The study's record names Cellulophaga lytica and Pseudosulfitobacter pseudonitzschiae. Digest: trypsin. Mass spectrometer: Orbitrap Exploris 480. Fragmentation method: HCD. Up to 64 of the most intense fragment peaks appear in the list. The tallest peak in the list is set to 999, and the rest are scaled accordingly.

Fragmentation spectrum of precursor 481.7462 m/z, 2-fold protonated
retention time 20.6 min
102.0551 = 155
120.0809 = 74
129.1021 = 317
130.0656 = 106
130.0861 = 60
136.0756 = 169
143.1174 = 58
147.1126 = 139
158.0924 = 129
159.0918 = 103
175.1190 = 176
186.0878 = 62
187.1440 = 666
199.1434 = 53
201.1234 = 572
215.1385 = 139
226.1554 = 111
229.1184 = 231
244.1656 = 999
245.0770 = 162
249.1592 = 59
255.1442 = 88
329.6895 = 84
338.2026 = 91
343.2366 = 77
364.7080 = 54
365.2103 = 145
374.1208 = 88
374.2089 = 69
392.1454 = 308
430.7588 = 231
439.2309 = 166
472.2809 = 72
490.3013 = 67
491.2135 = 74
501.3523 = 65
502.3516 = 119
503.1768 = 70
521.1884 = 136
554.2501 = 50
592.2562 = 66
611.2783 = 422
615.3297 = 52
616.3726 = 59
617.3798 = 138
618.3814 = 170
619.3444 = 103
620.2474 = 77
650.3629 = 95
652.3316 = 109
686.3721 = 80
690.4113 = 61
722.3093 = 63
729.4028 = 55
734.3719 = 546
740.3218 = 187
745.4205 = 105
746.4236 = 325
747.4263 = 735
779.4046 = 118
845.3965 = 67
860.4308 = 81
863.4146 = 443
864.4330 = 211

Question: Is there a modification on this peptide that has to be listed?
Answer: Negative.

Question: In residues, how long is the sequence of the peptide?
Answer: Number of residues: 8.

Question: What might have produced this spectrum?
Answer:
1. VEDEFVPK, 0.99

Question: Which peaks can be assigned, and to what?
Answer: y1 = 147.1126, y2 = 244.1656, y3 = 343.2366, y4 = 490.3013, y5 = 619.3444, y6 = 734.3719, y7 = 863.4146, b2 = 229.1184, y1-H2O = 129.1021, y1-NH3 = 130.0861, y2-H2O = 226.1554, y7-H2O = 845.3965, a2 = 201.1234, int EDE = 374.1208, int DEF = 392.1454, int DEFV = 491.2135, int EDEF = 521.1884, immonium E = 102.0551, immonium F = 120.0809